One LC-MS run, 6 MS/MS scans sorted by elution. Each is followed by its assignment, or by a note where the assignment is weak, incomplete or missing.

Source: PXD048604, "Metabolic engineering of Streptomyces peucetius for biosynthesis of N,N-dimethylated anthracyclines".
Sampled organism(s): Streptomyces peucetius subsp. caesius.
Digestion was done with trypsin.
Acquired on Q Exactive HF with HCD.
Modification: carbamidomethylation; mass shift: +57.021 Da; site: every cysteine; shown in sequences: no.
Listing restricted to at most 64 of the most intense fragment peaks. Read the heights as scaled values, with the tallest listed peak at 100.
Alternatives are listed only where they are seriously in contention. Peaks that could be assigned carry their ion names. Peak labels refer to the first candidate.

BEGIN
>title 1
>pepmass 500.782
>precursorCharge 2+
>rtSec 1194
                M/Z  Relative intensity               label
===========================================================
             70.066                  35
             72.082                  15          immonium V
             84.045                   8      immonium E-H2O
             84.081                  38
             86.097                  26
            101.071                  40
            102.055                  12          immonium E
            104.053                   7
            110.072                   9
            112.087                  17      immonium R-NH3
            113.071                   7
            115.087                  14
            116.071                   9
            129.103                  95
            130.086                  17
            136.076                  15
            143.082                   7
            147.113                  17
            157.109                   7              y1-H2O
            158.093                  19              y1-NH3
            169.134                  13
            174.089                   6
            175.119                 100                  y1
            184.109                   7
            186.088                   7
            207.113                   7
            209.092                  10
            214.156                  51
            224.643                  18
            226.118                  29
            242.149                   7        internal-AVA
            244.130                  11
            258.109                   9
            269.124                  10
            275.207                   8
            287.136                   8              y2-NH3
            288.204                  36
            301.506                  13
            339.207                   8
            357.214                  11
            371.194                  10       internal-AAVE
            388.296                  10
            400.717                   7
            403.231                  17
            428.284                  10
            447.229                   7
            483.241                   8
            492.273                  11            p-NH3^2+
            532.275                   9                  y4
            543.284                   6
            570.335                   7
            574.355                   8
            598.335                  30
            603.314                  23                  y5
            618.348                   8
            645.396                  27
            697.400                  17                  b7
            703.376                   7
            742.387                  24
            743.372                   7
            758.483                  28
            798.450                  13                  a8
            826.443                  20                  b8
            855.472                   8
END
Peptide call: RAVAAVEER
Confidence in the match: moderate
Other contenders: RAVAAEVER (very weak)
Probably mixed in: DKLAADLKK, charge 2, m/z 501.30; its peaks: 147.11 y1, 244.13 b2, 275.21 y2, 357.21 b3, 574.36 y5, 645.40 y6, 758.48 y7

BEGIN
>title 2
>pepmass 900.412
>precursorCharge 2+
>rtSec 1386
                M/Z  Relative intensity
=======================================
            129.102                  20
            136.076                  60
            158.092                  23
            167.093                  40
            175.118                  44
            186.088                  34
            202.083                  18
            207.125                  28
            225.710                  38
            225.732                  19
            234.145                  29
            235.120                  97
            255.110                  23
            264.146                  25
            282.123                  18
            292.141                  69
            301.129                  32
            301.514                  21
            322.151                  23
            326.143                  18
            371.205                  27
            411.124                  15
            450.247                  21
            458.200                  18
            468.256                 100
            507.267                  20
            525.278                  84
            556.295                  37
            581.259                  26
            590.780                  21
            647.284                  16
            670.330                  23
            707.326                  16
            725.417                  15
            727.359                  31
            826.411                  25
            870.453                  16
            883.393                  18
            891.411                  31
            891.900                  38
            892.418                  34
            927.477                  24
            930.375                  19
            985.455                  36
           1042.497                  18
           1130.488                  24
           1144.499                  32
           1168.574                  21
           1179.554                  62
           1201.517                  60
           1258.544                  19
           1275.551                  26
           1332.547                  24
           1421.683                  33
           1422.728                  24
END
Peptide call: no reliable match

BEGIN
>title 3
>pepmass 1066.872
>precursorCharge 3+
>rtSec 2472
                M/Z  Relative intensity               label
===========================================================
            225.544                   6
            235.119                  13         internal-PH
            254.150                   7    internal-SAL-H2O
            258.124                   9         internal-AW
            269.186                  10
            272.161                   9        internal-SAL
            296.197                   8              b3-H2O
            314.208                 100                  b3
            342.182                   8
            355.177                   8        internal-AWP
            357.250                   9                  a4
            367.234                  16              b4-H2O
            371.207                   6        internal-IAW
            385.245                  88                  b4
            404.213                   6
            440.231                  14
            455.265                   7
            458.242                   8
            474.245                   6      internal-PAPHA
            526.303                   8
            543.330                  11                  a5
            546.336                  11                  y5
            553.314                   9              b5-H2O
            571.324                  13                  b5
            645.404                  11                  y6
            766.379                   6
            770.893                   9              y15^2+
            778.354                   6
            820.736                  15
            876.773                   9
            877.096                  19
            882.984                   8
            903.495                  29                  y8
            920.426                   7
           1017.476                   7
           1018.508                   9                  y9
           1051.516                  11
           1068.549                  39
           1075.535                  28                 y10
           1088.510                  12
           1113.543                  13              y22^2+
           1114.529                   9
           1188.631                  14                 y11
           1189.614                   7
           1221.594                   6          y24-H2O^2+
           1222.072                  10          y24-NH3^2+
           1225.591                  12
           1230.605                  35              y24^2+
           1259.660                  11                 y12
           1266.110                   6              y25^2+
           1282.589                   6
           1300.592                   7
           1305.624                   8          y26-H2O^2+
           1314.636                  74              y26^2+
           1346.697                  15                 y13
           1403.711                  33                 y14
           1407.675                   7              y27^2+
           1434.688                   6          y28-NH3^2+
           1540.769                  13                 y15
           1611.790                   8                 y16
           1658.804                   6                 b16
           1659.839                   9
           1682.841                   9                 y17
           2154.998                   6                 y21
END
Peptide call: SIIAWPAPHAQNTEAAHGSALGDEEVAATKR
Confidence in the match: very strong

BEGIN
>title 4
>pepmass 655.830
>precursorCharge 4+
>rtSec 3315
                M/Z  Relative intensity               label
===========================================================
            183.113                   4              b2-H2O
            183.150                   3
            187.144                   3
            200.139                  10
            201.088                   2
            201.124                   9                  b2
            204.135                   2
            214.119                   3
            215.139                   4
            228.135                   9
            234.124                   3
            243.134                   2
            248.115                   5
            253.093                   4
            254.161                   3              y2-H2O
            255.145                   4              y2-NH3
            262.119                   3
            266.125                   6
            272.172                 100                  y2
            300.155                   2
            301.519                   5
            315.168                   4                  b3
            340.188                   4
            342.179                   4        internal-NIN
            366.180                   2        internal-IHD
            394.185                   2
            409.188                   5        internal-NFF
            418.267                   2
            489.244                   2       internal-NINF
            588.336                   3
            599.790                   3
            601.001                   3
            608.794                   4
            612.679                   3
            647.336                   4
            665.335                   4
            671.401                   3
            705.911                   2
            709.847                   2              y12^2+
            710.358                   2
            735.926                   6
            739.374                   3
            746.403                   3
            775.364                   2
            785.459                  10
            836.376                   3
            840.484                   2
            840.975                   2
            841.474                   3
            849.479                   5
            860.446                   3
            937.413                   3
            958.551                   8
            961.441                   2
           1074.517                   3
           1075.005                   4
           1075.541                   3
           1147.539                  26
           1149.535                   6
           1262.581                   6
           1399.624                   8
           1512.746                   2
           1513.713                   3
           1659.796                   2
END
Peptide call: TVNINFFIHDPITGEQYSRDPR via the M+1 peak
Confidence in the match: very weak
Other contenders: VAFGGVPEPCSFTKDGQRCVRPR (very weak)

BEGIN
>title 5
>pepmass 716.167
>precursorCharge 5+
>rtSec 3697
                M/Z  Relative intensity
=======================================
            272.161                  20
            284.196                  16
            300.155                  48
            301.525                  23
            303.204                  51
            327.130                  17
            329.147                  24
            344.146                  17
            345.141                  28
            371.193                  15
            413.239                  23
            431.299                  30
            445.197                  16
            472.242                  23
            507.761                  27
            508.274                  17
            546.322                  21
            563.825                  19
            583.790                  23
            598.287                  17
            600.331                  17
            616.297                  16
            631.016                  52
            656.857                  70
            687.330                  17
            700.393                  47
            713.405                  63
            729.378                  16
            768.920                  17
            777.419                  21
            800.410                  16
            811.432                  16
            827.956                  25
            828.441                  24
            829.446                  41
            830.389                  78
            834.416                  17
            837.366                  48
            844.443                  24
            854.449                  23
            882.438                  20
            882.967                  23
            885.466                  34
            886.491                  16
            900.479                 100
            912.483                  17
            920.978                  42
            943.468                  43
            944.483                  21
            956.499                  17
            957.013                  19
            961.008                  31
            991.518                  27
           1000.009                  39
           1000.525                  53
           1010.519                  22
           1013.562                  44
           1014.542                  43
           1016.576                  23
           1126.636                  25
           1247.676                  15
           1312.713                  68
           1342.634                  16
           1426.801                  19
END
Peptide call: unidentified

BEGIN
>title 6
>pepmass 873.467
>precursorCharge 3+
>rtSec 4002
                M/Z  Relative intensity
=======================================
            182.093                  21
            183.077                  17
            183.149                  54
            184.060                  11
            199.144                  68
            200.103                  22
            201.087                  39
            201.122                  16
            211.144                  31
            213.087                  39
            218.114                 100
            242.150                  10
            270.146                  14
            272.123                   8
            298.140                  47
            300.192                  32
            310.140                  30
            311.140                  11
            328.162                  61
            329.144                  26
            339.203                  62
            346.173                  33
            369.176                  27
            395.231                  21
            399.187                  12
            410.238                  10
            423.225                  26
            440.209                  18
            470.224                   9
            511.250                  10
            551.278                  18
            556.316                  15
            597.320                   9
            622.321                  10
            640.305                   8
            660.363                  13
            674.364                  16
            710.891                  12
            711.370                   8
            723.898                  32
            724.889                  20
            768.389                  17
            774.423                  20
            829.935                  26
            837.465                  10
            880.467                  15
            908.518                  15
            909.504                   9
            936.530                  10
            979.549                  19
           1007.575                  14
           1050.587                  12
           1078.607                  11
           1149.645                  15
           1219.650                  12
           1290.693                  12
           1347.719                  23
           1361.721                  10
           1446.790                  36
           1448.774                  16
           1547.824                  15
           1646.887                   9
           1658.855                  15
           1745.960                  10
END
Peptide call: no peptide assigned